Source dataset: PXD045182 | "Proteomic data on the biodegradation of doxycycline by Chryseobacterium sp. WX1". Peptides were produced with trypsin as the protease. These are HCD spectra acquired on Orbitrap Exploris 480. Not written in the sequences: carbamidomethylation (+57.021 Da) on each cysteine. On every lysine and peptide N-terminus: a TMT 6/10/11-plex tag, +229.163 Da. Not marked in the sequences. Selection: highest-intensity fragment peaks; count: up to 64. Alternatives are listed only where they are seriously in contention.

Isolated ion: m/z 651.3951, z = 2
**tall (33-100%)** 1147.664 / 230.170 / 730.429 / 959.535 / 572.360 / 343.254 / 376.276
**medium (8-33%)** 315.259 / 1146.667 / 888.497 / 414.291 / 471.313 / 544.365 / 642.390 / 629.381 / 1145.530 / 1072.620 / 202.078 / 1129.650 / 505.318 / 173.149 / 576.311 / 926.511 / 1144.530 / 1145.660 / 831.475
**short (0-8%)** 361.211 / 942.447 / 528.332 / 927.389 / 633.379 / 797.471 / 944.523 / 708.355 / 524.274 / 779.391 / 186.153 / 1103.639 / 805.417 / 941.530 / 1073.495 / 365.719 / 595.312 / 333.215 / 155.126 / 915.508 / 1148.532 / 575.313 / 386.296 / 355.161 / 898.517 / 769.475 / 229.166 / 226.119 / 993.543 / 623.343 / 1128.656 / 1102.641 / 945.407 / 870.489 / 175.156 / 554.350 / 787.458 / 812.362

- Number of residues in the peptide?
  8 amino acid residues.

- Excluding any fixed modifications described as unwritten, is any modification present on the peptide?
  None.

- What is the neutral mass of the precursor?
  Result 1300.776 Da; calc: (m/z − 1.00728) × 2.

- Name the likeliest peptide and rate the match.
  1) IAGTPQEK (99%)

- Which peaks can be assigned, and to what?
  226.119: internal PQ
230.170: tag ion
315.259: a1
343.254: b1
355.161: internal PQE
365.719: y4 2+
376.276: y1
386.296: a2
414.291: b2
471.313: b3
505.318: y2
544.365: a4
554.350: b4-H2O
572.360: b4
633.379: y3
642.390: parent-H2O 2+
730.429: y4
769.475: a6
797.471: b6
831.475: y5
870.489: y6-H2O
888.497: y6
898.517: a7
926.511: b7
941.530: y7-H2O
959.535: y7